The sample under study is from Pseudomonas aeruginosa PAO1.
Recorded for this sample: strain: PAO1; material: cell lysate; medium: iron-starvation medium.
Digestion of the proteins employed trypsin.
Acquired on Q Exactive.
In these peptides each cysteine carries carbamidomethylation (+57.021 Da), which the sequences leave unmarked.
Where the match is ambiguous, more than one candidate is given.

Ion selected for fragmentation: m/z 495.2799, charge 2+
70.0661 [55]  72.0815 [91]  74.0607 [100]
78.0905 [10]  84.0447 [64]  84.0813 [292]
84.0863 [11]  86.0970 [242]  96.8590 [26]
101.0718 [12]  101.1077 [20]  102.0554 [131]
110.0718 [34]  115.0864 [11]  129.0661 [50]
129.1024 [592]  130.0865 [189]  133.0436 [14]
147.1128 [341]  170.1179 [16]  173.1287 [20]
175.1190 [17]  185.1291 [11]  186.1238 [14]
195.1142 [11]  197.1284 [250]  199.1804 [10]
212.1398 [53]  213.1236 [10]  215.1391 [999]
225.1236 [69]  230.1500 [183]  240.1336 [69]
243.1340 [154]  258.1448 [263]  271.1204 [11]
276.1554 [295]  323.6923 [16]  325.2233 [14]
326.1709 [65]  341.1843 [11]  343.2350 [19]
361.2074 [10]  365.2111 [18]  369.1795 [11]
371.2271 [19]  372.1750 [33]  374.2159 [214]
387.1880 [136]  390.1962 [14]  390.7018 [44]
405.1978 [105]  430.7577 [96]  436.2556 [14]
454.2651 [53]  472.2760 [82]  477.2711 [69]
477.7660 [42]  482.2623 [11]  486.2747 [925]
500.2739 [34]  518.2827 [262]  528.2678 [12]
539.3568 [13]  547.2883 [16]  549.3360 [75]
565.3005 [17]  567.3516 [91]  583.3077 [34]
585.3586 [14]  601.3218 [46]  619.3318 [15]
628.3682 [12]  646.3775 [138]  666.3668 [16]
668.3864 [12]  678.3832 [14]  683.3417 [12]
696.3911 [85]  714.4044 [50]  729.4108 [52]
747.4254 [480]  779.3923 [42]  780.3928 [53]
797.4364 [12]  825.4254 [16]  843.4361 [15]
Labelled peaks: 74.06 immonium T; 84.04 immonium E-H2O; 84.08 immonium K-NH3; 86.10 immonium L/I; 101.11 immonium K; 102.06 a1; 129.10 y1-H2O; 130.09 y1-NH3; 147.11 y1; 212.14 TK-H2O internal; 215.14 a2; 225.12 b2-H2O; 230.15 TK internal; 243.13 b2; 258.14 y2-H2O; 276.16 y2; 323.69 y5++; 325.22 ITK-H2O internal; 326.17 b3-H2O; 343.24 ITK internal; 365.21 y6-H2O++; 371.23 KLE internal; 372.18 LEE internal; 374.22 y6++; 387.19 y3-H2O; 405.20 y3; 430.76 y7++; 454.27 b4-H2O; 472.28 b4; 486.27 prec-H2O++; 500.27 y4-H2O; 518.28 y4; 567.35 b5-H2O; 585.36 b5; 628.37 y5-H2O; 646.38 y5; 696.39 b6-H2O; 714.40 b6; 729.41 y6-H2O; 747.43 y6
Possible sequences:
1. EITKLEEK - 90%
Chemical formula: C43H76N10O16
Theoretical neutral mass: 988.5441 Da
Matched intensity: 83%
Cleavages seen: 7 of 7
Observed mass: 988.545 Da